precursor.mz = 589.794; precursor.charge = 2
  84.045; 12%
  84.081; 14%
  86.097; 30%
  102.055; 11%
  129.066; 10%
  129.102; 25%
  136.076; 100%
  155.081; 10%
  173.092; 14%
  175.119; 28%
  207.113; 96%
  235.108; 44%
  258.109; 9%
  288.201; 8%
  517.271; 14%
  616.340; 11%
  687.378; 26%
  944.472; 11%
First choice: AYADAAVAEAAR
Certainty: 90%
Could also be: none
Calculated mass: 1177.5728 Da
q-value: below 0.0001
Ion assignments: 84.045 -> imm. E-H2O, 102.055 -> imm. E, 136.076 -> imm. Y, 175.119 -> y1+, 207.113 -> a2+, 235.108 -> b2+, 258.109 -> internal ADA, 517.271 -> y5+, 616.340 -> y6+, 687.378 -> y7+, 944.472 -> y10+

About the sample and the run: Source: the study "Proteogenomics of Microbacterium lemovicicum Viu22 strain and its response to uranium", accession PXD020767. This sample is of Microbacterium sp. LEw-1055 origin. Conditions of this sample: strain: Viu22. Enzyme: trypsin. Which instrument? Q Exactive HF.